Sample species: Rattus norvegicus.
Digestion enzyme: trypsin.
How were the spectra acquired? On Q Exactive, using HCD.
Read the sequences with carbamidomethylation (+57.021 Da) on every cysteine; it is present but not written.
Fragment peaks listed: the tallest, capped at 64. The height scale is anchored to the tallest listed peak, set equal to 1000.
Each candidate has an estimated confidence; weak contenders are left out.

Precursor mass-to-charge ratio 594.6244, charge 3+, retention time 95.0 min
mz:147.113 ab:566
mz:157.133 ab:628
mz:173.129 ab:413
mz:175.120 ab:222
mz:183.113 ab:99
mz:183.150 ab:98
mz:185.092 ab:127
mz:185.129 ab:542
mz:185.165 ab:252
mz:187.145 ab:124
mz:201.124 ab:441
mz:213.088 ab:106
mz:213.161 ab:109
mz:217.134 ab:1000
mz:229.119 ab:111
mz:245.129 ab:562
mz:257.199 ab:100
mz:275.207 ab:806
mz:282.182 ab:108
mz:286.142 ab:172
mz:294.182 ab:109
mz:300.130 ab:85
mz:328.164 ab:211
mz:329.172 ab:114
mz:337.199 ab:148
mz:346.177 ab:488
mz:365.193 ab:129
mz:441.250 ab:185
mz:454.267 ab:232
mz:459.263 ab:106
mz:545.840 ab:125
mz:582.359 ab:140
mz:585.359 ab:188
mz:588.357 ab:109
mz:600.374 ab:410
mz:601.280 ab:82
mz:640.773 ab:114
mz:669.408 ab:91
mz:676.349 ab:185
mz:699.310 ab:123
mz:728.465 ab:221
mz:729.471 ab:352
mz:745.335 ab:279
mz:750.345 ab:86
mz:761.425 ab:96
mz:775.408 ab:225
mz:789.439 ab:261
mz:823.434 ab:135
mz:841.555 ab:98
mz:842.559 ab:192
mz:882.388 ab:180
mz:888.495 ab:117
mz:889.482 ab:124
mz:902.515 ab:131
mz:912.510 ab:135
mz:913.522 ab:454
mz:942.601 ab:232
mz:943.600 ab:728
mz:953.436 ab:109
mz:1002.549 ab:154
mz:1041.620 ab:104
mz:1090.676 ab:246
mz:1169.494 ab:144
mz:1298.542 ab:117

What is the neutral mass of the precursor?
That works out to 1780.851 Da: (m/z − 1.00728) × 3.

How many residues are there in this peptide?
The peptide has 16 residues.

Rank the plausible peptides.
ALVTVETDAHGSFCFK
P(correct): 0.98

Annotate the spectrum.
147.113 -> y1, 157.133 -> a2, 185.129 -> b2, 294.182 -> y2, 601.280 -> y4, 640.773 -> y11-H2O++, 699.310 -> y12++, 745.335 -> y6, 882.388 -> y7, 953.436 -> y8, 1169.494 -> y10, 1298.542 -> y11